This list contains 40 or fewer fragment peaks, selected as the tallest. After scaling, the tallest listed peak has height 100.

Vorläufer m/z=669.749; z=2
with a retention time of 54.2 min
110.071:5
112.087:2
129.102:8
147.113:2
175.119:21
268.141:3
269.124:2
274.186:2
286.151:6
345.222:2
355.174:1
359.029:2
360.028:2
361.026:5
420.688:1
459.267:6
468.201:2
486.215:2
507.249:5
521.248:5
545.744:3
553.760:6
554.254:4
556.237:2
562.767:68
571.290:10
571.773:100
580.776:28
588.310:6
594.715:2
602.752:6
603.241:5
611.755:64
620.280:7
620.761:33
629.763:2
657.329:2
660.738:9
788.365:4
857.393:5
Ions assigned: 112.087: imm R-NH3, 175.119: y(1), 268.141: b(2)-H2O, 269.124: b(2)-NH3, 274.186: y(2), 286.151: b(2), 345.222: y(3), 355.174: b(3)-H3PO4, 459.267: y(4), 486.215: b(4)-H3PO4, 556.237: y(9)-H3PO4++, 588.310: y(5), 620.761: prec-H3PO4++, 657.329: y(6)-H3PO4, 660.738: prec-H2O++, 788.365: y(7)-H3PO4
Rank 1: ERS[Phospho]MS[Phospho]ENAVR
Confidence: very high
Other possibilities: none in contention
Mods: phosphorylation on S3 and phosphorylation on S5 | Formula: C45H81N17O24P2S | Monoisotopic mass: 1337.4836 Da | Bonds covered: 6 of 9 | Order taken from the database: E1-R2, S3-S5

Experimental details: Biological source: Homo sapiens. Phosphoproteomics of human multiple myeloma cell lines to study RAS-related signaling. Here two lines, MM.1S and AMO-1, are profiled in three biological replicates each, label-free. Sample details: health: multiple myeloma; strain: MM.1S; extract: phosphopeptide enrichment (Fe3+-IMAC). The proteins were cleaved with trypsin. Measured on Q Exactive Plus (HCD).